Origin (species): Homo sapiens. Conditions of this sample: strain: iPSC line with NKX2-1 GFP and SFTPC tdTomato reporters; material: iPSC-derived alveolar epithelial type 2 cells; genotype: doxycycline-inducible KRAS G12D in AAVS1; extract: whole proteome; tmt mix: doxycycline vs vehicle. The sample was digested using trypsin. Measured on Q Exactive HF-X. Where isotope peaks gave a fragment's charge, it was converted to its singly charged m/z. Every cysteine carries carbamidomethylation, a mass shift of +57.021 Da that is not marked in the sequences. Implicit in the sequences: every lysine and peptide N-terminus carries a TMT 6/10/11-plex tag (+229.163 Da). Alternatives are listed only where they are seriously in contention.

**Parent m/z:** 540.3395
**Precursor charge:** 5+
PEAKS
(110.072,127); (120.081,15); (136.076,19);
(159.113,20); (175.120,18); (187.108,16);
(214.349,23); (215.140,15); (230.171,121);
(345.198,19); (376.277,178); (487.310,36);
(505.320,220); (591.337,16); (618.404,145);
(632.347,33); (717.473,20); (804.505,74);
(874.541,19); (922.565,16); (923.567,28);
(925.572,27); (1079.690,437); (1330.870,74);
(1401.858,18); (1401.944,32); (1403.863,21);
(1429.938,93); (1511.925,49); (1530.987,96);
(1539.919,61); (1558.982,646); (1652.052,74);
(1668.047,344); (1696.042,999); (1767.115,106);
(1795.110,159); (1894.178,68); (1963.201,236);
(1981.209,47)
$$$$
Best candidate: TGEKVKVEHVVSVLEK
Estimated probability: 99%
Alternative assignments: n/a
PTMs: only the fixed ones
Molecular formula: C111[13C]16H217N25[15N]4O33
Theoretical neutral mass: 2696.6612 Da
Precursor error: -0.0 ppm
Backbone bonds with an ion: 12 of 15
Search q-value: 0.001
Neutral mass: 2696.661 Da
Assigned peaks:
1696.04 → b9
1558.98 → b8
1668.05 → a9
1963.20 → b12-H2O
505.32 → y2
376.28 → y1
1795.11 → b10
618.40 → y3
110.07 → imm H
230.17 → whole tag
1767.12 → a10
1530.99 → a8
1429.94 → b7
804.51 → y5
1330.87 → b6
1894.18 → b11
1981.21 → b12
487.31 → b5(2+)
1401.94 → a7
717.47 → y4
159.11 → int VS-CO
874.54 → b4
187.11 → int VS